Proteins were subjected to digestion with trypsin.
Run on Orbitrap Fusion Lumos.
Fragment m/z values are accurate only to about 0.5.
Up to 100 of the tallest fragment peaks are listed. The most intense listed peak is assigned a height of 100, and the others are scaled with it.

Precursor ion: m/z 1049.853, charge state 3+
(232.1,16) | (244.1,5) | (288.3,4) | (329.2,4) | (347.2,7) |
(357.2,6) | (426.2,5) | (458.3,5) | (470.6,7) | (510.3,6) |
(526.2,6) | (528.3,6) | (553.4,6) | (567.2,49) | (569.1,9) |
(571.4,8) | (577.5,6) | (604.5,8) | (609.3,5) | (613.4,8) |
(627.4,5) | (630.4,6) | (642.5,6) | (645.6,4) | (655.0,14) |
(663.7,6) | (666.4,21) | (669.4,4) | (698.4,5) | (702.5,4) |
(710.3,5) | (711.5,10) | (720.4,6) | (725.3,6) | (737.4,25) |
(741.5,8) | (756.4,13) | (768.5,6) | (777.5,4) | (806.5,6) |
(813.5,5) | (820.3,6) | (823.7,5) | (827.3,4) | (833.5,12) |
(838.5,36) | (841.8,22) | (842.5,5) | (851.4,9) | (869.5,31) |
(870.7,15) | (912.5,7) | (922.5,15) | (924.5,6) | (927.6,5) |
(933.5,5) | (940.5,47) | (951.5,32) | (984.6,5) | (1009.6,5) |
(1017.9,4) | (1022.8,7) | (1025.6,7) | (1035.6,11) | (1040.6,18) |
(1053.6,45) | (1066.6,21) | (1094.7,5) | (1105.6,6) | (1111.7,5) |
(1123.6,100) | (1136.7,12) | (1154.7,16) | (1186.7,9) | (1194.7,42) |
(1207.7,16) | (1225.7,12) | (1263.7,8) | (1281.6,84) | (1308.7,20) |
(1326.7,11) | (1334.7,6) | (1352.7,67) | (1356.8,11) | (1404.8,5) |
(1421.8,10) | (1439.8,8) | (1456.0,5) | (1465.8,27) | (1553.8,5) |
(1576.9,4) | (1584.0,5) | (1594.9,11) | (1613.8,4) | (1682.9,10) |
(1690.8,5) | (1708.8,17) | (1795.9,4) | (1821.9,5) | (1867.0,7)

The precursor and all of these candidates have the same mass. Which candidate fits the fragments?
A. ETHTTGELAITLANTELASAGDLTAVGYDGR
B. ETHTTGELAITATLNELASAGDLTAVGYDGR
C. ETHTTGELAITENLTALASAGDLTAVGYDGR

B fits best. Matching b and y ions: 31 for A, 38 for B and 30 for C.

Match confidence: very strong, 99%
Assigned peaks: 232.1 is y_2, 347.2 is y_3, 510.3 is y_4, 567.2 is y_5, 666.4 is y_6, 737.4 is y_7, 838.5 is y_8, 951.5 is y_9, 1066.6 is y_10, 1123.6 is y_11, 1194.7 is y_12, 1281.6 is y_13, 1352.7 is y_14, 1465.8 is y_15, 1594.9 is y_16, 1708.8 is y_17, 1821.9 is y_18, 627.4 is b_6, 756.4 is b_7, 869.5 is b_8, 940.5 is b_9, 1053.6 is b_10, 1154.7 is b_11, 1225.7 is b_12, 613.4 is b_12^2, 1326.7 is b_13, 1439.8 is b_14, 1553.8 is b_15, 777.5 is b_15^2, 1682.9 is b_16, 841.8 is b_16^2, 1795.9 is b_17, 1867.0 is b_18, 329.2 is y_3-H2O, 933.5 is y_9-H2O, 1105.6 is y_11-H2O, 1263.7 is y_13-H2O, 1334.7 is y_14-H2O, 1576.9 is y_16-H2O, 1690.8 is y_17-H2O, 609.3 is b_6-H2O, 851.4 is b_8-H2O, 922.5 is b_9-H2O, 1035.6 is b_10-H2O, 1136.7 is b_11-H2O, 1207.7 is b_12-H2O, 1308.7 is b_13-H2O, 655.0 is b_13-H2O^2, 1421.8 is b_14-H2O, 711.5 is b_14-H2O^2, 912.5 is a_9, 1025.6 is a_10, 870.7 is b_8 M+1